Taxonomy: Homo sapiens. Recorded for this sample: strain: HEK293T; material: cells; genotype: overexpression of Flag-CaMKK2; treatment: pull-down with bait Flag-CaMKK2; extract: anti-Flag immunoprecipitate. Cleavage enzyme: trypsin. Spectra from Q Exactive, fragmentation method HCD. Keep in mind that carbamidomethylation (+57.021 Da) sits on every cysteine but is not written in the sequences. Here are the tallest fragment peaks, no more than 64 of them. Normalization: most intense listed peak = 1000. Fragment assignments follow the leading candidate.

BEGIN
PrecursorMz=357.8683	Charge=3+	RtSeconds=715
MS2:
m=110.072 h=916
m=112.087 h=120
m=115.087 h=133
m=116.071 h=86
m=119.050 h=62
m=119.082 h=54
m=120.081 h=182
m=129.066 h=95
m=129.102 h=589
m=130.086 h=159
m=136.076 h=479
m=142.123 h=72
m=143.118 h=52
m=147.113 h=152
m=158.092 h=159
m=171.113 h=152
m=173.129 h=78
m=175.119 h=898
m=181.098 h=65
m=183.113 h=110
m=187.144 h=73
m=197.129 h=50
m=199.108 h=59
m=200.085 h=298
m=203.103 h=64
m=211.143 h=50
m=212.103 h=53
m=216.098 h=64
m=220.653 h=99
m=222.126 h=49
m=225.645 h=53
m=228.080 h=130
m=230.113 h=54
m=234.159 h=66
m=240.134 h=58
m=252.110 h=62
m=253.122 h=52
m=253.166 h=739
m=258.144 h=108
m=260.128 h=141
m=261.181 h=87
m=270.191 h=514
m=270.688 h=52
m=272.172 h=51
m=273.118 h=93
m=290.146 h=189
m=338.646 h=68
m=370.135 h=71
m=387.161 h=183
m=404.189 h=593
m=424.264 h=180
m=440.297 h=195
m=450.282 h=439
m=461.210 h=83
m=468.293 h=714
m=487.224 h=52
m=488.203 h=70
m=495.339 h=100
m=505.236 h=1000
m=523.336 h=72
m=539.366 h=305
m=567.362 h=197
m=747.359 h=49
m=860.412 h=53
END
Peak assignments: y1 +R 175.12 | y2 +D 290.15 | y3 +N 404.19 | y4 +T 505.24 | y4++ 253.12 | b2 +LR 270.19 | b4 +PT 468.29 | b5 +V 567.36 | y1-NH3 158.09 | y2-NH3 273.12 | y3-NH3 387.16 | y4-H2O 487.22 | b2-NH3 253.17 | b4-H2O 450.28 | b4-H2O++ 225.65 | a4 440.30 | a5 539.37 | internal PT-CO 171.11 | internal PT-H2O 181.10 | internal PT 199.11 | internal TN 216.10 | immonium R-NH3 112.09
Peptide call: LRPTVTNDR [confident, 99%]
Modifications: none | Formula: C44H78N16O15 | Monoisotopic mass: 1070.5833 Da | Precursor mass error: -0.2 ppm | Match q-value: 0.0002 | From protein: BAR/IMD domain-containing adapter protein 2-like 1 (BAIAP2L1, Q9UHR4) | Location: 497-505